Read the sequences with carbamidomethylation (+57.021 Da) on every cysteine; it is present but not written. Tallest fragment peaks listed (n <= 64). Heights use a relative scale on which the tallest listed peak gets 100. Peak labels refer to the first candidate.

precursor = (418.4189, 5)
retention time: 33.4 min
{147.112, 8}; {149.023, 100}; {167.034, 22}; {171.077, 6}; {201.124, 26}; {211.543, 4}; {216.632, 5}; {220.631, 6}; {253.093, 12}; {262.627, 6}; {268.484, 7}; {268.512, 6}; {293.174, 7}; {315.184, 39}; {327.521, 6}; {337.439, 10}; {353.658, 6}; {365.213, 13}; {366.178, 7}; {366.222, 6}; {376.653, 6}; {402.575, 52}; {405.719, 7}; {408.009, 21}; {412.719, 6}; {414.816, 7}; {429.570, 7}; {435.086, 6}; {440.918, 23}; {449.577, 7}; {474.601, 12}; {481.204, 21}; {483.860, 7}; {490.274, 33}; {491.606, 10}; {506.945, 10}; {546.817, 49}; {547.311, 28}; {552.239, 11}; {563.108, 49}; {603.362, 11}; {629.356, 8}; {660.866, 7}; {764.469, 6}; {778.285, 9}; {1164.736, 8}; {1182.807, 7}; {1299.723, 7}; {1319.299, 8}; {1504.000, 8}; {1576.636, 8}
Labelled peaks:
ion	m/z
y1+	147.112
a2+	201.124
HD internal	253.093
y5++	315.184
b3+	366.178
y10+++	402.575
parent-NH3^5	414.816
y11+++	440.918
y12+++	474.601
b4+	481.204
y8++	490.274
y9++	546.817
b5+	552.239
y10++	603.362
y5+	629.356
y11++	660.866
Sequence: DLHDANTDLIGRHPKQEK selected as M+1 (high)
PTMs: none
Molecular formula: C88H143N29O30
Calculated mass: 2086.0556 Da
Bonds covered: 10 of 17
Protein's organism: Homo sapiens
Observed mass: 2087.058 Da (M+1 peak)

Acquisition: Sample source (organism): Homo sapiens. The sample: strain: NB4; material: cells; medium: RPMI-1640; method: label-free nanoLC-MS/MS, Q Exactive, Top10 HCD. Peptides were produced with trypsin as the protease. Fragmented by HCD.